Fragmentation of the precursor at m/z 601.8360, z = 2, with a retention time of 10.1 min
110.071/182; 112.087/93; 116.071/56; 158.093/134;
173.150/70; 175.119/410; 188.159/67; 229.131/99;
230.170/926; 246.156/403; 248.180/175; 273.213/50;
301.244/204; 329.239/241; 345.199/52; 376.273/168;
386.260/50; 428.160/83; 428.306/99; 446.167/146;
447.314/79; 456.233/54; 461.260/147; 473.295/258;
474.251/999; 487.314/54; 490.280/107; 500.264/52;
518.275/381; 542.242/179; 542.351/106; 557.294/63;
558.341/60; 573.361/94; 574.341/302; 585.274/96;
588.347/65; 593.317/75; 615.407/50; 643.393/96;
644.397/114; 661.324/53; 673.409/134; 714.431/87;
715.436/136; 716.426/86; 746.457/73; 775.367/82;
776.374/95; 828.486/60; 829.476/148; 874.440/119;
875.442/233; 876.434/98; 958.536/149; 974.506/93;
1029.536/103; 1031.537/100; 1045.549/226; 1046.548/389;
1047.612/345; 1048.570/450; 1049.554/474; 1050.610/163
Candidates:
1) [+229.1629]-VVNTANEAR (99%)
Modified residues: a TMT 6/10/11-plex tag on the N-terminus; Formula: C47[13C]4H88N15[15N]O17; Mass error: -3.6 ppm; Explained intensity: 30%; Bond coverage: 8 of 8; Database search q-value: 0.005; Source protein: Inter-alpha-trypsin inhibitor heavy chain H1 (ITIH1, P19827); Protein's organism: Homo sapiens; Measured neutral mass: 1201.657 Da; Termini: one end was not made by the enzyme
What each peak is: imm(R-NH3) 112.087 | y1-NH3 158.093 | y1 175.119 | y2-NH3 229.131 | intact tag 230.170 | y2 246.156 | a1 301.244 | b1 329.239 | b2 428.306 | b3 542.351 | precursor-NH3++ 593.317 | a4 615.407 | b4 643.393 | y6 661.324 | b5 714.431 | y7 775.367 | b6 828.486 | y8 874.440

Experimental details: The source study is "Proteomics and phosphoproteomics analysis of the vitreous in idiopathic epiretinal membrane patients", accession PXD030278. Organism: Homo sapiens. Sample details: material: vitreous humor. Protein digestion was performed with trypsin. Instrument = Orbitrap Exploris 480; fragmentation = HCD.